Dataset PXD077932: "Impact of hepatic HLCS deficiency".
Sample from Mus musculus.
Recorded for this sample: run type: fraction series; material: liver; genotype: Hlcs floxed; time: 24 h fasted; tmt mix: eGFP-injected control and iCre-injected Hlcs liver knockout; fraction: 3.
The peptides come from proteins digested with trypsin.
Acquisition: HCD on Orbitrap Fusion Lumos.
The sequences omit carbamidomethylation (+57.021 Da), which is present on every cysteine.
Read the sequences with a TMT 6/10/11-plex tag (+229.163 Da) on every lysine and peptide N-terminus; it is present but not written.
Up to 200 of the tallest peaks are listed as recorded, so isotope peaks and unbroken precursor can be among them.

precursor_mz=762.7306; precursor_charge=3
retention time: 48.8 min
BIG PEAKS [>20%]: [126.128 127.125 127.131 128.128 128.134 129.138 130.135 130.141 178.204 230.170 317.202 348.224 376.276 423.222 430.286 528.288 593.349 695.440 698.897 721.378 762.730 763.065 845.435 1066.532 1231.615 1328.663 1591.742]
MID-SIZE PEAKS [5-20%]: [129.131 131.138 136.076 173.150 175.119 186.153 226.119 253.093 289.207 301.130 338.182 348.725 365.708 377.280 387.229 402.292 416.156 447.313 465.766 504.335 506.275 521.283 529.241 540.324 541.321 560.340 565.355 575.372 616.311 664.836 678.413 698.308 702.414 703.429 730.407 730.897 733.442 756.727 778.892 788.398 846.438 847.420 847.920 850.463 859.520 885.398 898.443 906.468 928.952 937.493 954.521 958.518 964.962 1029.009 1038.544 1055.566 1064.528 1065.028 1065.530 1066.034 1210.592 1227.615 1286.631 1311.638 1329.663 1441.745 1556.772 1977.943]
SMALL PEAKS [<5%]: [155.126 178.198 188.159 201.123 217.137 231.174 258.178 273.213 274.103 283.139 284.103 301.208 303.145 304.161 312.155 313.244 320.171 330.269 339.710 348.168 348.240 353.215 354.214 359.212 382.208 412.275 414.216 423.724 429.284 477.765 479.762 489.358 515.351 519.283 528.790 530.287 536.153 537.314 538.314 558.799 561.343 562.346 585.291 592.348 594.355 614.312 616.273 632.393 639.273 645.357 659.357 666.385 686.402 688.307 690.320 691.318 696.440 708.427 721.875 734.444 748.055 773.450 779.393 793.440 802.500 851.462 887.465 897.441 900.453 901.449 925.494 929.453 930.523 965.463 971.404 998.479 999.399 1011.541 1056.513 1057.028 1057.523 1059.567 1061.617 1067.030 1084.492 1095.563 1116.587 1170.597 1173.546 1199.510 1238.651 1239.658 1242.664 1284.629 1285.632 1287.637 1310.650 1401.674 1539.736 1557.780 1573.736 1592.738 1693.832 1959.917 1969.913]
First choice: SLYHDITGDTSGDYRK (0.99)
Modified residues: only the fixed ones; Formula: C94[13C]8H158N24[15N]2O33; Monoisotopic mass: 2285.1694 Da; Bond coverage: 12 of 15; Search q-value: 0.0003; Order not fixed by the main ion series: S11-D13, Y14-R15
Peak annotations:
  762.730 precursor+++
  348.224 y3++
  230.170 whole tag
  423.222 b5++
  845.435 b5
  593.349 b3
  126.128 reporter
  128.128 reporter
  528.288 y7++
  376.276 y1
  695.440 y3
  130.135 reporter
  430.286 b2
  721.378 y11++
  127.131 reporter
  1231.615 b9
  127.125 reporter
  1328.663 y10
  317.202 b1
  130.141 reporter
  129.138 reporter
  128.134 reporter
  1591.742 b13
  763.065 precursor+++ 13C
  1055.566 y7
  1227.615 y9
  129.131 reporter
  847.420 y13++
  131.138 reporter
  253.093 int. HD
  730.407 b4
  365.708 b4++
  1556.772 y12
  402.292 a2
  678.413 y3-NH3
  778.892 y12++
  1441.745 y11
  928.952 y14++
  756.727 precursor-H2O+++
  565.355 a3
  1311.638 y10-NH3
  136.076 immonium Y
  850.463 y5-NH3
  416.156 int. YHD
  958.518 b6
  702.414 a4
  289.207 a1
  301.130 int. YH
  937.493 y6-NH3
  954.521 y6
  664.836 y10++
  847.920 y13++ 13C
  616.311 b9++
  348.725 y3++ 13C
  1038.544 y7-NH3
  1329.663 y10 13C
  377.280 y1 13C
  846.438 b5 13C
  521.283 b7-H2O++
  529.241 int. LYHD
  1210.592 y9-NH3
  515.351 y2-NH3
  528.790 y7++ 13C
  423.724 b5++ 13C
  1539.736 y12-NH3
  1693.832 y13
  519.283 y7-H2O++
  1170.597 y8
  793.440 y4-NH3
  339.710 y3-NH3++
  320.171 int. YR
  479.762 b6++
  414.216 b5-H2O++
  779.393 y12++ 13C
  1059.567 b7
  1573.736 b13-H2O
  1310.650 y10-H2O
  1592.738 b13 13C
  614.312 y9++
  412.275 b2-H2O
  929.453 y14++ 13C
  930.523 a6
  1557.780 y12 13C
  1116.587 b8
  721.875 y11++ 13C
  477.765 y6++
  274.103 int. TGD
  558.799 b8++
  231.174 whole tag 13C
  1401.674 b11-H2O
  258.178 y2-NH3++
  851.462 y5-NH3 13C
  530.287 b7++
  696.440 y3 13C
  594.355 b3 13C